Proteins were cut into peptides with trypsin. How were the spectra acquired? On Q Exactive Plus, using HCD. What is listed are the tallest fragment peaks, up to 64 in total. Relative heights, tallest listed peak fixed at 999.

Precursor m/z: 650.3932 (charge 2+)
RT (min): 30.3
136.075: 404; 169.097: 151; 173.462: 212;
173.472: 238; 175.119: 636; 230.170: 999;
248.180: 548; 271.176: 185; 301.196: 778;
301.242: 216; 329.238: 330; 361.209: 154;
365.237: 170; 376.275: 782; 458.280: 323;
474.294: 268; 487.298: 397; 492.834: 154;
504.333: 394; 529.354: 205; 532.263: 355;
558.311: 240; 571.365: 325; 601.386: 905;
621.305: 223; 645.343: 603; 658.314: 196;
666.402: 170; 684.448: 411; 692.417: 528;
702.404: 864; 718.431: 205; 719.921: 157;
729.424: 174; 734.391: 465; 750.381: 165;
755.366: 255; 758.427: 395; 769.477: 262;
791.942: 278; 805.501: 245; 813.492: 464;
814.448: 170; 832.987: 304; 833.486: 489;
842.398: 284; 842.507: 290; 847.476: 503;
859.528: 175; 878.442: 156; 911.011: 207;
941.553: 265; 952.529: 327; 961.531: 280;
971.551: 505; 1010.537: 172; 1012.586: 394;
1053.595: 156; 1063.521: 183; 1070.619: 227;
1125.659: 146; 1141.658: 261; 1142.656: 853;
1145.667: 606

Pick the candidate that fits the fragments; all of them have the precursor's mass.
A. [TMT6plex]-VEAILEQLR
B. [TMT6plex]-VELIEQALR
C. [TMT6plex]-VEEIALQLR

Answer B: [TMT6plex]-VELIEQALR. How many b and y ions match? 7 for A, 13 for B and 8 for C.

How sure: 0.99
Annotated peaks: 175.119 is y1; 487.298 is y4; 729.424 is y6; 842.507 is y7; 971.551 is y8; 329.238 is b1; 458.280 is b2; 571.365 is b3; 684.448 is b4; 813.492 is b5; 941.553 is b6; 1012.586 is b7; 1125.659 is b8; 271.176 is y2-NH3; 301.242 is a1; 230.170 is cleaved tag